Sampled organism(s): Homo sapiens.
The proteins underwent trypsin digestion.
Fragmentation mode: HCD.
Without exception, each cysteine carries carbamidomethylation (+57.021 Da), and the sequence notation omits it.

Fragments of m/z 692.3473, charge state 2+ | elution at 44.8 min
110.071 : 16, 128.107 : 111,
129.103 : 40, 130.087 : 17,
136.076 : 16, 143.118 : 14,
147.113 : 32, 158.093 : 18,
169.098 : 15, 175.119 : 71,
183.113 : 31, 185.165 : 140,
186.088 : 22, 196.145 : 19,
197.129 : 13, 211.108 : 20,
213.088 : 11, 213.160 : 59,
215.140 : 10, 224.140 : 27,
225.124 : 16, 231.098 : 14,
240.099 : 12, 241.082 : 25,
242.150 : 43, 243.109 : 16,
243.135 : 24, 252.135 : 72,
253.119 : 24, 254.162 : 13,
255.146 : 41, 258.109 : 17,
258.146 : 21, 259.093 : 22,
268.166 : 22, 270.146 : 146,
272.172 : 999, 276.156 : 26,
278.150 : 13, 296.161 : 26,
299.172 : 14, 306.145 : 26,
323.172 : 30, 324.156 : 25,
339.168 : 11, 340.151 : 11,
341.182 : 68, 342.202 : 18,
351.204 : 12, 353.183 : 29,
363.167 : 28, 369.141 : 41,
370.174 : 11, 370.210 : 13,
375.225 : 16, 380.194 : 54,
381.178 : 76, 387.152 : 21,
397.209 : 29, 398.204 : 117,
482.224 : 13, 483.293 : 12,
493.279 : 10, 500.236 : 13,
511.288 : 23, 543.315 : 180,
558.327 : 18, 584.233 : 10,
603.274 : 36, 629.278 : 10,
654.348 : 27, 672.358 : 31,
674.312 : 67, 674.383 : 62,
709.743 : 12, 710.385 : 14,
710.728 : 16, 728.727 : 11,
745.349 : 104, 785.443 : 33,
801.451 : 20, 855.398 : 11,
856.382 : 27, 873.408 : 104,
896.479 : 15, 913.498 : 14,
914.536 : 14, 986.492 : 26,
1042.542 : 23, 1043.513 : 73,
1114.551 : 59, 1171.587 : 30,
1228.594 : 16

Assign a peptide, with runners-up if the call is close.
[Acetyl]-LNAGLQAASEDPR
Assignment confidence: near certain, 99%

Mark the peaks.
a1 (128.107); y1-17 (158.093); y1 (175.119); NA internal (186.088); DP internal (213.088); a2 (242.150); NAG internal (243.109); b2-18 (252.135); b2-17 (253.119); y2-18 (254.162); y2-17 (255.146); b2 (270.146); y2 (272.172); GLQ internal (299.172); b3-18 (323.172); b3-17 (324.156); b3 (341.182); y3-17 (370.174); a4 (370.210); b4-18 (380.194); b4-17 (381.178); b4 (398.204); a5 (483.293); b5-18 (493.279); b5 (511.288); y5 (603.274); y6 (674.312); b7 (710.385); y7 (745.349); y8-18 (855.398); y8-17 (856.382); y8 (873.408); y9 (986.492); y10 (1043.513); y11 (1114.551); y12 (1228.594)

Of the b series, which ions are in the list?
b2, b3, b4, b5 and b7.

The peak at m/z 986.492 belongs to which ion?
The ion observed at m/z 986.492 is y9. It represents the last 9 residues (LQAASEDPR), charge 1+.